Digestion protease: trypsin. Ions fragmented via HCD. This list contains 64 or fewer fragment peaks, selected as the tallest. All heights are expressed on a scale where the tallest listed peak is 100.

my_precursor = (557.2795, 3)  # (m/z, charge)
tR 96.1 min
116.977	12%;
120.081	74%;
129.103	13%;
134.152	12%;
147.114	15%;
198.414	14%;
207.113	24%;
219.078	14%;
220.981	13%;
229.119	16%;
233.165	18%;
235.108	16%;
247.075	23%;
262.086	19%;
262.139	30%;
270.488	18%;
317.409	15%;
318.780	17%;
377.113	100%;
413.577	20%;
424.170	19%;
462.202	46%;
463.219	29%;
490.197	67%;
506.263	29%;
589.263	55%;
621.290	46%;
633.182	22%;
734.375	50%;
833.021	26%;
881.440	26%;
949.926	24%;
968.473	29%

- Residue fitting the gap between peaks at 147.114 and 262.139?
  A residue mass of 115.027, that of aspartate (D), matches the observed gap of 115.025.

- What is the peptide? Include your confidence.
  C(+57.02)TDLVISFIDMLDK (confidence 0.99)

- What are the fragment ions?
  120.081 imm F, 129.103 y1-18, 147.114 y1, 207.113 internal SF-28, 219.078 internal DM-28, 229.119 internal DL, 235.108 internal SF, 247.075 internal DM, 262.086 b2, 262.139 y2, 377.113 b3, 462.202 a4, 463.219 internal SFID, 490.197 b4, 506.263 y4, 589.263 b5, 621.290 y5, 734.375 y6, 881.440 y7, 968.473 y8

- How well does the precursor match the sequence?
  The deviation from the calculated m/z of 557.2774 is +3.8 ppm.

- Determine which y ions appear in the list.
  y1, y2, y4, y5, y6, y7 and y8.

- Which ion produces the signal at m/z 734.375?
  The ion observed at m/z 734.375 is y6. It represents the last 6 residues (IDMLDK), charge 1+.